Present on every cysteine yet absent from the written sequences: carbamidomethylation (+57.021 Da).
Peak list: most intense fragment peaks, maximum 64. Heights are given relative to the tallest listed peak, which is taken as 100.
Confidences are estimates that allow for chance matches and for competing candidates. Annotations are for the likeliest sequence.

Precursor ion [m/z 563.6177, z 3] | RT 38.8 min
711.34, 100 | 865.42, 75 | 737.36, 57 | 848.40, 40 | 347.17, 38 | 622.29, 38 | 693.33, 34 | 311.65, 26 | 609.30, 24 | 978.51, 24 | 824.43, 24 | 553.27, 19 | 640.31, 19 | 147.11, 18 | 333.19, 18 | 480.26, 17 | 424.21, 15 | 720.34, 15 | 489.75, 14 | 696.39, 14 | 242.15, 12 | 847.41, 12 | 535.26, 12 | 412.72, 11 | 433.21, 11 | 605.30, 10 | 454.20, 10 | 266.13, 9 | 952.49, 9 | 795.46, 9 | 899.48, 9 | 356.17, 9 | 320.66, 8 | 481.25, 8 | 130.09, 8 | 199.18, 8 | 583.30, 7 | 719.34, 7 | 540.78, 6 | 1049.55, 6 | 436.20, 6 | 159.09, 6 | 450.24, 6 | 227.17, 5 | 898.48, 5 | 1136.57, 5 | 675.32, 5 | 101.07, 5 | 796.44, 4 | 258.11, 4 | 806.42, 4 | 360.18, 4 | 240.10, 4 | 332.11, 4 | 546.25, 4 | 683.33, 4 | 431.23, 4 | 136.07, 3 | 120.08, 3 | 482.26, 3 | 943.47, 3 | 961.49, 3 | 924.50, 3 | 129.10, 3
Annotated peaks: 147.11 y1 +K | 333.19 y2 +W | 480.26 y3 +F | 609.30 y4 +E | 737.36 y5 +Q | 865.42 y6 +Q | 433.21 y6++ | 978.51 y7 +L | 489.75 y7++ | 1049.55 y8 +A | 1136.57 y9 +S | 266.13 b2 +HQ | 454.20 b4 +TS | 553.27 b5 +V | 640.31 b6 +S | 320.66 b6++ | 711.34 b7 +A | 356.17 b7++ | 824.43 b8 +L | 412.72 b8++ | 952.49 b9 +Q | 540.78 b10++ +Q | 605.30 b11++ +E | 129.10 y1-H2O | 130.09 y1-NH3 | 719.34 y5-H2O | 720.34 y5-NH3 | 360.18 y5-H2O++ | 847.41 y6-H2O | 848.40 y6-NH3 | 424.21 y6-H2O++ | 961.49 y7-NH3 | 481.25 y7-NH3++ | 436.20 b4-H2O | 535.26 b5-H2O | 622.29 b6-H2O | 311.65 b6-H2O++ | 693.33 b7-H2O | 347.17 b7-H2O++ | 806.42 b8-H2O | 240.10 int. QE-H2O | 242.15 int. LQ | 258.11 int. QE | 101.07 Q immonium | 120.08 F immonium | 159.09 W immonium
Best hit: HQTSVSALQQEFWK
Confidence in the match: high, 99%
Calculated monoisotopic mass: 1687.8318 Da | Mass error: -0.3 ppm | Bond coverage: 11 of 13 | Observed mass: 1687.831 Da | Order taken from the database: H1-Q2, T3-S4

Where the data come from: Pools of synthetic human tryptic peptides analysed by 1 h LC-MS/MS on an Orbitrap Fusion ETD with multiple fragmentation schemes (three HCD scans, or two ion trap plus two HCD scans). Spectra were acquired by HCD fragmentation. Sample: chemically synthesised peptides.